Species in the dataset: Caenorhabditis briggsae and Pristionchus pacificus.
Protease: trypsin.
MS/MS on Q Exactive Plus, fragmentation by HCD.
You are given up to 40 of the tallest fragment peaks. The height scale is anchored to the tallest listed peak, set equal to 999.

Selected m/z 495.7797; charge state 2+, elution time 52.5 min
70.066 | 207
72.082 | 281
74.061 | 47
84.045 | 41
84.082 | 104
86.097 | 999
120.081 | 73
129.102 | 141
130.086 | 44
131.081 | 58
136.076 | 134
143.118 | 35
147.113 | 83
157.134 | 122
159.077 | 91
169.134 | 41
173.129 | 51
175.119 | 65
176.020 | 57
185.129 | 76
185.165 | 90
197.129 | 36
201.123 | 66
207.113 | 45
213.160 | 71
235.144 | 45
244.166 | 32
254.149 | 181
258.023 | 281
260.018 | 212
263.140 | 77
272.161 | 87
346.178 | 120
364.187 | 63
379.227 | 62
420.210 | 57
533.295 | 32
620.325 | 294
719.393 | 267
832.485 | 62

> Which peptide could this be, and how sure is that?
- ASIVSLSADK (0.99)

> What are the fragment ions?
147.11 y(1); 420.21 y(4); 533.30 y(5); 620.33 y(6); 719.39 y(7); 832.49 y(8); 159.08 b(2); 272.16 b(3); 129.10 y(1)-H2O; 130.09 y(1)-NH3; 254.15 b(3)-H2O; 131.08 a(2); 244.17 a(3); 173.13 SI-CO internal; 185.17 IV-CO internal; 201.12 SI internal; 213.16 IV internal; 72.08 Imm-V; 84.08 Imm-K-NH3; 86.10 Imm-L/I

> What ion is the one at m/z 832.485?
The signal at m/z 832.485 is annotated y(8): the last 8 residues (IVSLSADK), charge 1+.

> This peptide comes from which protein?
Sec-12 (WBGene00275388, A0A2A6BG30, Pristionchus pacificus), residues 378 to 387.